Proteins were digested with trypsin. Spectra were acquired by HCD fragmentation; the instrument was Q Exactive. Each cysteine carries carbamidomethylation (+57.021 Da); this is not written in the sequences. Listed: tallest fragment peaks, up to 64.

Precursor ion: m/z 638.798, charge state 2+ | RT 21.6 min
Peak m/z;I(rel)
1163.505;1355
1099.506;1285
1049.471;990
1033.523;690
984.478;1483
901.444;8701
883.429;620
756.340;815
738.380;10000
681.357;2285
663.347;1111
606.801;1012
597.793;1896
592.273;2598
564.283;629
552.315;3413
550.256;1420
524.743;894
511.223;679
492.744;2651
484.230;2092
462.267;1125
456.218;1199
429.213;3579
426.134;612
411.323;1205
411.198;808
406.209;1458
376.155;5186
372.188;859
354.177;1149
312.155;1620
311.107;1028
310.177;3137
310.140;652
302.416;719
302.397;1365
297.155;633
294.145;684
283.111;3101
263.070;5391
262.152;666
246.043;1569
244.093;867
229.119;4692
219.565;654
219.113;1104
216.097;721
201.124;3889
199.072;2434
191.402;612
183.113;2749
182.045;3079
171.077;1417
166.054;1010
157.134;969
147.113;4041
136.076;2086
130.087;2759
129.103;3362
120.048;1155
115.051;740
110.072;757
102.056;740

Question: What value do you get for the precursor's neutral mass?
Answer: Multiplying (m/z − 1.00728) by 2 gives a neutral mass of 1275.581 Da.

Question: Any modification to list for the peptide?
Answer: Yes, oxidation on M3 and a diglycine remnant of ubiquitin on K7.

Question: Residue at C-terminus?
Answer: K, that is, lysine.

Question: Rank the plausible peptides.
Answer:
1. LDM[+15.9949]YGEK[+114.0429]YK - confident, 99%

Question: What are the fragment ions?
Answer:
ion	m/z
y1	147.113
y2	310.177
y3	552.315
y4	681.357
y5	738.380
y6	901.444
y7++	524.743
y8	1163.505
b2	229.119
b3	376.155
y1-H2O	129.103
y1-NH3	130.087
y4-H2O	663.347
y6-H2O	883.429
y7-CH4SO	984.478
y7-CH4SO++	492.744
y8-CH4SO	1099.506
b3-CH4SO	312.155
a2	201.124
p-CH4SO++	606.801
internal-DM[+15.9949]	263.070
internal-M[+15.9949]Y-CO	283.111
internal-M[+15.9949]Y	311.107
internal-EK[+114.0429]-H2O	354.177
internal-EK[+114.0429]	372.188
internal-K[+114.0429]Y	406.209
internal-GEK[+114.0429]-H2O	411.198
internal-DM[+15.9949]Y	426.134
internal-GEK[+114.0429]	429.213
internal-YGEK[+114.0429]	592.273
immonium E	102.056
immonium Y	136.076

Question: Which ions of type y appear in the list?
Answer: y1, y2, y3, y4, y5, y6, y7 and y8.

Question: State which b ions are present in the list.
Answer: b2 and b3.

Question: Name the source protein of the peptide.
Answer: AP-3 complex subunit mu-1 (AP3M1, Q9Y2T2), residues 392 to 400; the same sequence is also encoded elsewhere (other genes: 1).